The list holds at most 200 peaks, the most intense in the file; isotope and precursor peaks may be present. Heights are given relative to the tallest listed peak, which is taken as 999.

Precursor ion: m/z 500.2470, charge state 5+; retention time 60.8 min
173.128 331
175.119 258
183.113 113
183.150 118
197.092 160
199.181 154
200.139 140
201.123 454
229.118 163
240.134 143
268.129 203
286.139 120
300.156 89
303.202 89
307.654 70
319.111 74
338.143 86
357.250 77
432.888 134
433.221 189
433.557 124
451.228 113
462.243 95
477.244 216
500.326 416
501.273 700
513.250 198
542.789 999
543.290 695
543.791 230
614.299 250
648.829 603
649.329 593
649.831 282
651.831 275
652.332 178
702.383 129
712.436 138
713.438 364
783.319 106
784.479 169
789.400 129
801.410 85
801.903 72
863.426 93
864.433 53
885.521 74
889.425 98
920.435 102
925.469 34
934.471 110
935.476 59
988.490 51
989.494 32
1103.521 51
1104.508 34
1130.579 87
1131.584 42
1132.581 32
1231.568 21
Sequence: NIHDTSDLDAIAKDVFQHSQSR, 90%
Error: -0.3 ppm
Bonds covered: 9 of 21
Protein match: Constitutive coactivator of PPAR-gamma-like protein 1 (FAM120A, Q6A0A9)
Location: 292-313
Taxon: Mus musculus
Neutral mass: 2496.199 Da
Marked peaks: 175.119 (y(1)) | 200.139 (a(2)) | 300.156 (LDA internal) | 307.654 (y(5)++) | 477.244 (y(4)) | 614.299 (y(5)) | 651.831 (y(11)++) | 652.332 (y(11)++ M+1) | 783.319 (b(7)) | 801.410 (y(14)++) | 889.425 (y(7)) | 988.490 (y(8)) | 989.494 (y(8) M+1) | 1103.521 (y(9))
Looks chimeric with: IPGVPIMYLSNHR [z=3] - 513.250 (y(4)) | 789.400 (y(6)) | 920.435 (y(7)) | 1130.579 (y(9))

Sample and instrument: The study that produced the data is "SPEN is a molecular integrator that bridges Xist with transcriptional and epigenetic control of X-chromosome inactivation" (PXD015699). The sample originates from Mus musculus. Recorded for this sample: material: nuclear extract; extract: GFP-trap immunoprecipitate. Proteolysis: trypsin. For these measurements the instrument was Q Exactive HF-X and fragmentation was done by HCD.